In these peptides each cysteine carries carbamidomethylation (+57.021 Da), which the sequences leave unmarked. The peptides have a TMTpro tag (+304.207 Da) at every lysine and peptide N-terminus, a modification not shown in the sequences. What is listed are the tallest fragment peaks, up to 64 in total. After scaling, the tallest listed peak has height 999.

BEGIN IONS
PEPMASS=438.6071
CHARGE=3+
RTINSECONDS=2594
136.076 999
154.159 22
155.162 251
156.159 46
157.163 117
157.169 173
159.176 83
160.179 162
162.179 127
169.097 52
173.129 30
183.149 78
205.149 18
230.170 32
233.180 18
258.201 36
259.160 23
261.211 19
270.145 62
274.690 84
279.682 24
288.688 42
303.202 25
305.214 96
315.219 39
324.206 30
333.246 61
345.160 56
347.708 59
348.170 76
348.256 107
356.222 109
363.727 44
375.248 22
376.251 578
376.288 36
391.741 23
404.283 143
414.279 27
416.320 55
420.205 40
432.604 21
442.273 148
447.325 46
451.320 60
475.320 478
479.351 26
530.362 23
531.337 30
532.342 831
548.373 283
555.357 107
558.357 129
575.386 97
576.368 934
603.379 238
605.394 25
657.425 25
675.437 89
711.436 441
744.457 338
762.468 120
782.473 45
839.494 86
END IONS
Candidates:
1) AVGPSFK [80%]
Measured neutral mass: 1312.799 Da
Matched peaks:
305.214	whole tag
348.256	a1
376.251	b1
391.741	y4++
432.604	prec-H2O+++
447.325	a2
451.320	y1
475.320	b2
532.342	b3
782.473	y4
839.494	y5

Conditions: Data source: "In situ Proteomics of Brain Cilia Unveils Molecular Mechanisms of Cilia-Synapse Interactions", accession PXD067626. Sampled organism(s): Mus musculus. Conditions of this sample: extract: streptavidin-enriched biotinylated proteins; fraction: fraction 9. The peptides result from digestion with trypsin. Peptides were fragmented with HCD.